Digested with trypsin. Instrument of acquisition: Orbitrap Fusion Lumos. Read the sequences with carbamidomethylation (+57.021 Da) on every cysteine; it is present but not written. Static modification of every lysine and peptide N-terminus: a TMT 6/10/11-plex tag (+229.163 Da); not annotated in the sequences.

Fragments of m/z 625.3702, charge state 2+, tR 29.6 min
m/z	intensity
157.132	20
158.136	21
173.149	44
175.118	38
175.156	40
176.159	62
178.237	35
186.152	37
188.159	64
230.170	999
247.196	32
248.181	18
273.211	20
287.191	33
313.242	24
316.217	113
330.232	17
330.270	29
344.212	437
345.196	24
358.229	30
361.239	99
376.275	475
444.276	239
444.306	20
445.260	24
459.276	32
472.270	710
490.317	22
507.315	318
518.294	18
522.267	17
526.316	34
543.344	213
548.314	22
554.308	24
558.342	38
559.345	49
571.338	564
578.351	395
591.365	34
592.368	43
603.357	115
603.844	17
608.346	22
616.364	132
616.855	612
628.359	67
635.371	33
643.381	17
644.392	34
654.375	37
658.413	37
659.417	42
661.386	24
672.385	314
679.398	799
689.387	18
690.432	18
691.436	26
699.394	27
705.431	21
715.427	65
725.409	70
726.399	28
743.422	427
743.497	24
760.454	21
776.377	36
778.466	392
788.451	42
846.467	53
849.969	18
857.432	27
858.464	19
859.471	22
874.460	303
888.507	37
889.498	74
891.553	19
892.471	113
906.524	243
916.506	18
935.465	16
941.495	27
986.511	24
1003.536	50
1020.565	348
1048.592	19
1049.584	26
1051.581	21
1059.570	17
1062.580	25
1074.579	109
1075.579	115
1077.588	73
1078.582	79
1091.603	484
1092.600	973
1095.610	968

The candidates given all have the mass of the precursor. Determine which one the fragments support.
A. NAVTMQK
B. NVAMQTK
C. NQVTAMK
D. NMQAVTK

C
Matched b and y ion counts: 5 for A, 4 for B, 12 for C and 4 for D.

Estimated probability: 99%
Peak annotations: 230.170: whole tag | 679.398: y4 | 472.270: b2 | 616.855: parent-NH3++ | 571.338: b3 | 376.275: y1 | 344.212: b1 | 743.422: b5 | 578.351: y3 | 778.466: y5 | 507.315: y2 | 672.385: b4 | 874.460: b6 | 906.524: y6 | 444.276: a2 | 543.344: a3 | 616.364: parent-H2O++ | 316.217: a1 | 889.498: y6-NH3 | 725.409: b5-H2O | 715.427: a5 | 846.467: a6 | 654.375: b4-H2O | 888.507: y6-H2O | 644.392: a4 | 726.399: b5-NH3 | 857.432: b6-NH3 | 554.308: b3-NH3 | 661.386: y4-H2O | 760.454: y5-H2O
Probable second peptide in the scan: GATVVTGGK/2 at m/z 624.39, with 358.229: b2 | 459.276: b3 | 490.317: y3 | 558.342: b4 | 591.365: y4 | 690.432: y5